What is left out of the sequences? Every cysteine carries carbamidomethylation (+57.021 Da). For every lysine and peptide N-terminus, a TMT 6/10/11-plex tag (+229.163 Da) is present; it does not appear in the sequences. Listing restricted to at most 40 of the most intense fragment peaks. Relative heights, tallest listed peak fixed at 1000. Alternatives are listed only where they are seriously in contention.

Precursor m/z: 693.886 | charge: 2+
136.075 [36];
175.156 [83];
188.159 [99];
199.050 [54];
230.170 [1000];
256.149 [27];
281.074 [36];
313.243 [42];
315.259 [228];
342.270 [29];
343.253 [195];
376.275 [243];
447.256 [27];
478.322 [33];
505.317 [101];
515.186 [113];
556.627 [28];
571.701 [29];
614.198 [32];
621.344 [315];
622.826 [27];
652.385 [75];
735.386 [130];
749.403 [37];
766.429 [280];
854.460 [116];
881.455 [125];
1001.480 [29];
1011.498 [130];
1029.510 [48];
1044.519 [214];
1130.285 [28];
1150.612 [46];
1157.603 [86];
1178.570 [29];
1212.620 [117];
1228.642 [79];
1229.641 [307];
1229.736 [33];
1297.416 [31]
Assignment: IYDNFEK, probability 0.99
Modified residues: only the fixed ones
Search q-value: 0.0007
From protein: Antiviral innate immune response receptor RIG-I (Rigi, Q6Q899)
Position in protein: 853-859
Precursor neutral mass: 1385.757 Da
Residues whose order the peaks leave open: none
Fragment assignments:
imm. Y	136.075
intact tag	230.170
a1	315.259
b1	343.253
y1	376.275
a2	478.322
y2	505.317
b3	621.344
y3	652.385
b4	735.386
y4-NH3	749.403
y4	766.429
y5	881.455
b6	1011.498
y6	1044.519

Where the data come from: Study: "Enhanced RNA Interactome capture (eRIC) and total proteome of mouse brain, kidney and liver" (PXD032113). This sample is of Mus musculus origin. Sample conditions: strain: C57BL/6J; genotype: wild type. The digest was prepared with trypsin. Acquisition instrument: Orbitrap Fusion Lumos.